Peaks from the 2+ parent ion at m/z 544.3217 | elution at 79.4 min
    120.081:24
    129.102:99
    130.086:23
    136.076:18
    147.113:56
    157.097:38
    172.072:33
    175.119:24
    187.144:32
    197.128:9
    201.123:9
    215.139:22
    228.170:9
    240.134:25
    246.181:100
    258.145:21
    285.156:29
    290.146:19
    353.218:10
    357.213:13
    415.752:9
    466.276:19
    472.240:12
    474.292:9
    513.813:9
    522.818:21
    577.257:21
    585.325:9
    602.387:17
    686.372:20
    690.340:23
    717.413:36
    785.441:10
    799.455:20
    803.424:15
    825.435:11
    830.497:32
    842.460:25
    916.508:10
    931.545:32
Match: [Carbamyl]-LTLDKLDVK
Match confidence: fairly confident, 90%
Molecular formula: C48H86N12O16
Monoisotopic mass: 1086.6285 Da
Precursor mass error: +0.3 ppm
Matched intensity: 68%
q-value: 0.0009
Organism: Homo sapiens
Identified fragments:
y2: 246.181
a1: 129.102
y1: 147.113
b1: 157.097
y6: 717.413
y8: 931.545
TL-CO internal: 187.144
y7: 830.497
b7: 842.460
b2-H2O: 240.134
y1-NH3: 130.086
TL internal: 215.139
b2: 258.145
y8^2: 466.276
y5: 602.387
LDK internal: 357.213
DKLD internal: 472.240
b7-NH3: 825.435
b3-H2O: 353.218
y2-H2O: 228.170
TL-H2O internal: 197.128
y4: 474.292
y7^2: 415.752

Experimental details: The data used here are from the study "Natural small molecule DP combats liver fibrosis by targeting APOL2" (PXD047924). Species sampled: Homo sapiens. Conditions of this sample: strain: LX-2; material: hepatic stellate cell lysate (in vitro labeling); comparison: 10 µM DP-PT probe versus 10 µM DP-PT probe plus 50 µM DP. The proteins underwent trypsin digestion. Spectra were recorded on Q Exactive using HCD fragmentation.